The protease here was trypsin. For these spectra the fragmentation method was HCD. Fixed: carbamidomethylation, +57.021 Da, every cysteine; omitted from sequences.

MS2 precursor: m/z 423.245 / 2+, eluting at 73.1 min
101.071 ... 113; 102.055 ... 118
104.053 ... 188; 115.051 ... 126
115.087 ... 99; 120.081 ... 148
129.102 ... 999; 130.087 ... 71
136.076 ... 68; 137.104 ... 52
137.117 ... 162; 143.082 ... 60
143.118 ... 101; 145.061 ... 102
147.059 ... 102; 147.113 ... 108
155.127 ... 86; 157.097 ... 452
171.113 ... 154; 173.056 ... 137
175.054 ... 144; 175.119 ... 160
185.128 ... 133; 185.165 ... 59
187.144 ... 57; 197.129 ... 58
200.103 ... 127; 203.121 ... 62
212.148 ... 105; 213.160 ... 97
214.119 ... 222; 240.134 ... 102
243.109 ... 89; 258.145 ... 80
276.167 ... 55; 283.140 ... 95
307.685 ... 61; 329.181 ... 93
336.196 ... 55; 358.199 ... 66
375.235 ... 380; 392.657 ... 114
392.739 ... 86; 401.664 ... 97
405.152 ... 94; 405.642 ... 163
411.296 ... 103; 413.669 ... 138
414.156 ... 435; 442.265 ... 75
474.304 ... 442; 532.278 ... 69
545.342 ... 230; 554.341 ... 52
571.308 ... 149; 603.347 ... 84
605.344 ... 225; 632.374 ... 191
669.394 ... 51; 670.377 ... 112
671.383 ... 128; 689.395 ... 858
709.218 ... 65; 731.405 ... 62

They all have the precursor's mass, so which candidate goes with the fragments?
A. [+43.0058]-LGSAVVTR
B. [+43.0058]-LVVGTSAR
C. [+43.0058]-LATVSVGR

The answer is A, [+43.0058]-LGSAVVTR.

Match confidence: secure, 99%
Ions assigned: 129.102: a1 | 689.395: y7 | 157.097: b1 | 474.304: y4 | 375.235: y3 | 545.342: y5 | 214.119: b2 | 632.374: y6 | 175.119: y1 | 171.113: internal AV | 240.134: internal SAV-H2O | 145.061: internal GS | 143.118: internal AV-CO | 283.140: b3-H2O | 258.145: internal SAV | 307.685: y6-H2O++ | 336.196: y7-H2O++ | 276.167: y2